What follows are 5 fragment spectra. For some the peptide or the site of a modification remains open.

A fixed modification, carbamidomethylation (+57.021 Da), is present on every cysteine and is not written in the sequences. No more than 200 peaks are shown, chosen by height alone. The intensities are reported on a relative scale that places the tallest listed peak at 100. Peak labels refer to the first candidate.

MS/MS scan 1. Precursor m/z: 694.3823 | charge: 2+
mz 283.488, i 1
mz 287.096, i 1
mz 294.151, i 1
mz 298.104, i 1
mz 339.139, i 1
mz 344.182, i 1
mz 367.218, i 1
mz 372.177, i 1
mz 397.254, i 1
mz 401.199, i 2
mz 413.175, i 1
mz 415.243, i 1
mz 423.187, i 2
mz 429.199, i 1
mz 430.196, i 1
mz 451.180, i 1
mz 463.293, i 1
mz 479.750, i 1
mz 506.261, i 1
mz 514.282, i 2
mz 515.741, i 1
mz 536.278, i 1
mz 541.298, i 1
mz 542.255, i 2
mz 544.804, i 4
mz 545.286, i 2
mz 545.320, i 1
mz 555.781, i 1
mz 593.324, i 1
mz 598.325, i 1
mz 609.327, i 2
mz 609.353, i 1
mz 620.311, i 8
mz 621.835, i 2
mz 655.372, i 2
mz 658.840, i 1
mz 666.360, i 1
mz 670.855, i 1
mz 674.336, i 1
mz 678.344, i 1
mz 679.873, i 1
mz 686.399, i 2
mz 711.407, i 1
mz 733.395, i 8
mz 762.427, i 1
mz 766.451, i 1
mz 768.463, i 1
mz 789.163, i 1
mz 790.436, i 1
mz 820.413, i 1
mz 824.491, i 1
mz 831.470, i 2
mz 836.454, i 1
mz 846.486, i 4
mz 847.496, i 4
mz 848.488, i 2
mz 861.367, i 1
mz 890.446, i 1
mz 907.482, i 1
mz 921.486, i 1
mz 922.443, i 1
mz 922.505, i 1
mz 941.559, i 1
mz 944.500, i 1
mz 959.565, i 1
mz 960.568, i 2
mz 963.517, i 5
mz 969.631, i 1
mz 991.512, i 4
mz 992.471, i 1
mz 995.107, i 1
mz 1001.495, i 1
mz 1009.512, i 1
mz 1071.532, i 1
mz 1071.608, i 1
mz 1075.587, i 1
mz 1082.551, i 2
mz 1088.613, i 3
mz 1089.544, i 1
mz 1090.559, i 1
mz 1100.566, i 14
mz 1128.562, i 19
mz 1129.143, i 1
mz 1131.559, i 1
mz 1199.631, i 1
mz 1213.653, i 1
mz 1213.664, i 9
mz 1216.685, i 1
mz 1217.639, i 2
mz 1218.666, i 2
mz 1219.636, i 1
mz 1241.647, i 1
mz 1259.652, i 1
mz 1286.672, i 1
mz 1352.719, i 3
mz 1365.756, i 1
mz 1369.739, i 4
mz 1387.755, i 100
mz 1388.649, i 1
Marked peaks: no ion series assigned
Top hit: not identified

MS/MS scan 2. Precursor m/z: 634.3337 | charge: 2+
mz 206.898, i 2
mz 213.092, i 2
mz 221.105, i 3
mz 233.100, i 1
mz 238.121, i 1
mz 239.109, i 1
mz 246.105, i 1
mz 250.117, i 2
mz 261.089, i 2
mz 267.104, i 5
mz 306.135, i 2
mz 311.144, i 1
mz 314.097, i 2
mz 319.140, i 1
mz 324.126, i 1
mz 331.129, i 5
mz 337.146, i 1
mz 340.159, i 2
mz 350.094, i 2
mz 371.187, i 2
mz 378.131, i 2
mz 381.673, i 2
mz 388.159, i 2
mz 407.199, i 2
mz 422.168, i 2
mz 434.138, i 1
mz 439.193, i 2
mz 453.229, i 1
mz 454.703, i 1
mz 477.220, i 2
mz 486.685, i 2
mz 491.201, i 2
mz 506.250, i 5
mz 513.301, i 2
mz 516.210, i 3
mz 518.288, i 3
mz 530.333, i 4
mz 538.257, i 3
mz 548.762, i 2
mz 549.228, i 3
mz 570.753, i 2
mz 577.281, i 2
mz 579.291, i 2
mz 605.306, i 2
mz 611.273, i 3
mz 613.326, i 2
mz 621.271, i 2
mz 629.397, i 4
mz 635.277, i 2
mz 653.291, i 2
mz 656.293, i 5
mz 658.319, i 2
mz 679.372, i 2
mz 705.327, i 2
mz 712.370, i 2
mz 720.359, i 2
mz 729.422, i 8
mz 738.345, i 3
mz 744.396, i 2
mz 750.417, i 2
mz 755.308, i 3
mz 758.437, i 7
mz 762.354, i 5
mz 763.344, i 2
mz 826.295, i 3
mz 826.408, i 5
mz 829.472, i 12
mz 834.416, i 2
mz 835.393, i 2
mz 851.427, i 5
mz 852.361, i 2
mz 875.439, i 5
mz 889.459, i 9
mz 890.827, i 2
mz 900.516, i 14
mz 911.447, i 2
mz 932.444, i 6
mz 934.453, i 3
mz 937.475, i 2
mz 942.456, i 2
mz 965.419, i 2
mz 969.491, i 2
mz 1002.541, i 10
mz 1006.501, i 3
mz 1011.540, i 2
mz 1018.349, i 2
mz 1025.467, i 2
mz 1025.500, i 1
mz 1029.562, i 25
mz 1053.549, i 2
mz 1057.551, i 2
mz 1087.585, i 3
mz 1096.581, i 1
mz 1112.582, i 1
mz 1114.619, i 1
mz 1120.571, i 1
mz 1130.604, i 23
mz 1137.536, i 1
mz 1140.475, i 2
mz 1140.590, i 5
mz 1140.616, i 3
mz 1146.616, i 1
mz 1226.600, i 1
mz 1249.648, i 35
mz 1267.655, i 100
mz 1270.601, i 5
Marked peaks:
- 221.105: b2-H2O
- 340.159: a3
- 439.193: b4
- 513.301: y4-NH3
- 530.333: y4
- 621.271: b6-H2O
- 629.397: y5
- 738.345: b7
- 758.437: y6
- 829.472: y7
- 851.427: b8
- 900.516: y8
- 1011.540: y9-H2O
- 1029.562: y9
- 1112.582: y10-H2O
- 1130.604: y10
Top hit: HTEAAEVLLER
Conf.: very strong, 99%
Lower-ranked matches: none in contention
Modifications: none; Calculated monoisotopic mass: 1266.6568 Da

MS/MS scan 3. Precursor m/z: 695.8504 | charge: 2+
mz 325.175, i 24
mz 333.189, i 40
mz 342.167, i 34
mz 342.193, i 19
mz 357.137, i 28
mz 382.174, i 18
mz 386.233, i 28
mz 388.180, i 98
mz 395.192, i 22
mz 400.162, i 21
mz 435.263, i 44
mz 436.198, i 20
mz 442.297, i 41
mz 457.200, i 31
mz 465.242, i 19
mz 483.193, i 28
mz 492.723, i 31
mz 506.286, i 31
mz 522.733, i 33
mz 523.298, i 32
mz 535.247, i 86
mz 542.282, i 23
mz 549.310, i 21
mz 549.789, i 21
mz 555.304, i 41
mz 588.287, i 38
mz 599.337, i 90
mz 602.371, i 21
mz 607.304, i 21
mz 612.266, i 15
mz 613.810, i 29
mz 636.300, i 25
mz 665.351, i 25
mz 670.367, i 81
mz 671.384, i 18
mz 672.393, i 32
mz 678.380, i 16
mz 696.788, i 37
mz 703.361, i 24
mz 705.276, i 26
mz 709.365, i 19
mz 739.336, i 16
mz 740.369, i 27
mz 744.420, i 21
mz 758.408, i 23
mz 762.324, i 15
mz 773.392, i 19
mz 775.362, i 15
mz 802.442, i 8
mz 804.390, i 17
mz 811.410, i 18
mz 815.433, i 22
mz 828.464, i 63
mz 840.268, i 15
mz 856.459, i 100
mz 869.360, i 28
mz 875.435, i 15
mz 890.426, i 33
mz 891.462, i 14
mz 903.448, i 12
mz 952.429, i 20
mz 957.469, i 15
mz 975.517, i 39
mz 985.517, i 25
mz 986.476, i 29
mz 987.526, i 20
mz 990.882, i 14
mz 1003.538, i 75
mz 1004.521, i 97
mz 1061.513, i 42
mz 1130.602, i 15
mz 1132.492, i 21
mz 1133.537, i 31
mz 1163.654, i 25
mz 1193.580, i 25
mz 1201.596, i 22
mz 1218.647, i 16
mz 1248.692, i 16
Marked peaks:
- 388.180: y5
- 535.247: y6
- 542.282: b9-NH3++
- 599.337: b5
- 613.810: b11-H2O++
- 670.367: b6
- 856.459: b7
- 985.517: b8-H2O
- 986.476: b8-NH3
- 1003.538: b8
Top hit: KLDLEAWFPGSGA
Conf.: weak, 55%
Lower-ranked matches: none in contention

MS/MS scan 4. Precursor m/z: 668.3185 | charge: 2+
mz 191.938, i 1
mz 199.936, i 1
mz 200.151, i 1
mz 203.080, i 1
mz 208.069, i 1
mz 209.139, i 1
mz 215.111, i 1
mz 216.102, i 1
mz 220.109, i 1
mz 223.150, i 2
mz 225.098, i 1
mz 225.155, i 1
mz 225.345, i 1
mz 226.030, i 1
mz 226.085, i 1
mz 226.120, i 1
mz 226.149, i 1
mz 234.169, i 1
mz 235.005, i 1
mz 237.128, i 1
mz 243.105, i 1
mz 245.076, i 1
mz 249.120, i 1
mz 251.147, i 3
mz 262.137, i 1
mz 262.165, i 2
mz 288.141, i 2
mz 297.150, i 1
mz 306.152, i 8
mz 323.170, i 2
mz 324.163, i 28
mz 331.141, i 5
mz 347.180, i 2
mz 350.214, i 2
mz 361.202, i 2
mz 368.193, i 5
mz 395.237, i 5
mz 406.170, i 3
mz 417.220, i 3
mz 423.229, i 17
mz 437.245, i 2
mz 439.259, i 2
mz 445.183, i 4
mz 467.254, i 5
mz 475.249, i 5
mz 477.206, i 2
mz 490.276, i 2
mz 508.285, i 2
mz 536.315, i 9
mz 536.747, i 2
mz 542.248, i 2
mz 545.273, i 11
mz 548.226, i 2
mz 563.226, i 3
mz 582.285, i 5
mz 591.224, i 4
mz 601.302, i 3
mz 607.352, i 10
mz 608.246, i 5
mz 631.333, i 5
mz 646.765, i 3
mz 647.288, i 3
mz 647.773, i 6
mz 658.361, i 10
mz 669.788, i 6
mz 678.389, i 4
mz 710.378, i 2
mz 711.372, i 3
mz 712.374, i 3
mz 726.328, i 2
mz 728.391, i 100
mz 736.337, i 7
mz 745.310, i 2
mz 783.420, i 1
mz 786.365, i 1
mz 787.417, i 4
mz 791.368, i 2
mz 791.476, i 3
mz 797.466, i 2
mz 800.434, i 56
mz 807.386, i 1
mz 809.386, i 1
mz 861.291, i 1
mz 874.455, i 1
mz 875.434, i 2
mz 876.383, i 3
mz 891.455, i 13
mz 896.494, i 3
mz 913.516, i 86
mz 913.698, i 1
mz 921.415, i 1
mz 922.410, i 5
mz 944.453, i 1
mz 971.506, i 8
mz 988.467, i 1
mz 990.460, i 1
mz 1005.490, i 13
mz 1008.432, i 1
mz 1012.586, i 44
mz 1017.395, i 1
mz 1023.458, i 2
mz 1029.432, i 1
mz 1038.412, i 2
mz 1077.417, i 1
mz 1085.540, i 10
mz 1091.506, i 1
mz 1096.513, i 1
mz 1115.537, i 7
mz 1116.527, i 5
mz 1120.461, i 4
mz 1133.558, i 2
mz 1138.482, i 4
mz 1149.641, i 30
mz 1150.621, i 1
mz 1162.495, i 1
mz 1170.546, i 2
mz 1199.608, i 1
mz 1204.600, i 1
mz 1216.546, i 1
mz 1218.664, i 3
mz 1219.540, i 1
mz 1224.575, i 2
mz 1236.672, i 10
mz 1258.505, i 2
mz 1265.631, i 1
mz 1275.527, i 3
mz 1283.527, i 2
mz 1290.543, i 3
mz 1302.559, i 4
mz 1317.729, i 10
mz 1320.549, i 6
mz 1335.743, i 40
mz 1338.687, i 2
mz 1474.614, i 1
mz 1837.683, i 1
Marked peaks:
- 203.080: b2
- 262.137: y2
- 331.141: b3
- 361.202: y3
- 368.193: internal-PGVN
- 406.170: internal-QNY
- 445.183: b4
- 475.249: y4
- 477.206: internal-AQNY
- 582.285: internal-PGVNVD
- 591.224: b5-NH3
- 608.246: b5
- 631.333: y6
- 710.378: y7-H2O
- 711.372: y7-NH3
- 728.391: y7
- 745.310: b7-NH3
- 891.455: y8
- 988.467: y9-NH3
- 1005.490: y9
- 1115.537: y10-H2O
- 1116.527: y10-NH3
- 1133.558: y10
- 1204.600: y11
Top hit: MAQNYPGVNVDK
Conf.: very strong, 99%
Lower-ranked matches: none in contention
Modifications: none; Calculated monoisotopic mass: 1334.6289 Da

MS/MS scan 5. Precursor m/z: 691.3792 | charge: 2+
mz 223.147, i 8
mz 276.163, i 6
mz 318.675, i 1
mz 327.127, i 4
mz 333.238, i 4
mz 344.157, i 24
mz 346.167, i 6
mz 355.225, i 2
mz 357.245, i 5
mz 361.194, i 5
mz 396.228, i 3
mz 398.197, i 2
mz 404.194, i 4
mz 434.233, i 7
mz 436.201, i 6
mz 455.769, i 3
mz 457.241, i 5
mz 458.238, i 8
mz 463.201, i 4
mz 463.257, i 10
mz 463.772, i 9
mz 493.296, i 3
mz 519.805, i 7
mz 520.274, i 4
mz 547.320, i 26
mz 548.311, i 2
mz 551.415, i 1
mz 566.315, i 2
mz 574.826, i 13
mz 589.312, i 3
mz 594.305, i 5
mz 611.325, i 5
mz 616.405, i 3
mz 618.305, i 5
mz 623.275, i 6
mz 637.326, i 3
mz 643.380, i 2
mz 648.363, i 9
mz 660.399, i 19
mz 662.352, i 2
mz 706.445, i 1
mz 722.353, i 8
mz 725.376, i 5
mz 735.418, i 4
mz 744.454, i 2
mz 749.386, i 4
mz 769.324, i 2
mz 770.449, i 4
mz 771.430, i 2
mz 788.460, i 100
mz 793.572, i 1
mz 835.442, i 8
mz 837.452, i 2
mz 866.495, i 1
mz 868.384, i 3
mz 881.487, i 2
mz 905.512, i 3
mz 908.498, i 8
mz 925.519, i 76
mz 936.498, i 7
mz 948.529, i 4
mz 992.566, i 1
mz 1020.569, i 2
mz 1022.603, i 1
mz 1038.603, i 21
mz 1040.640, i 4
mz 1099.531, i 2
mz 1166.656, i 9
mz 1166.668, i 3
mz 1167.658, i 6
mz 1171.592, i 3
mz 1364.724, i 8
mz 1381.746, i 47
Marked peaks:
- 276.163: y2
- 327.127: b3-NH3
- 344.157: b3
- 346.167: y3-NH3
- 434.233: y4
- 457.241: b4
- 463.257: y8++
- 519.805: y9++
- 547.320: y5
- 574.826: y10-H2O++
- 594.305: b5
- 643.380: y6-NH3
- 660.399: y6
- 722.353: b6
- 770.449: y7-H2O
- 771.430: y7-NH3
- 788.460: y7
- 835.442: b7
- 908.498: y8-NH3
- 925.519: y8
- 948.529: b8
- 1038.603: y9
- 1166.668: y10
- 1381.746: precursor
Top hit: SQQIHQILASTR
Conf.: very strong, 99%
Lower-ranked matches: none in contention
Modifications: none; Calculated monoisotopic mass: 1380.7474 Da

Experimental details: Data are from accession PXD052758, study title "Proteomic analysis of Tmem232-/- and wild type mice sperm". The sample was obtained from Mus musculus. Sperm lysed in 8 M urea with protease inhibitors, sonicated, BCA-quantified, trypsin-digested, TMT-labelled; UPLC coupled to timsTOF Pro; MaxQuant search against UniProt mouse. The proteins were cleaved with trypsin. The experiment used timsTOF Pro as its mass spectrometer. The peak lists were processed by MaxQuant, which moves fragments of known charge to their 1+ m/z.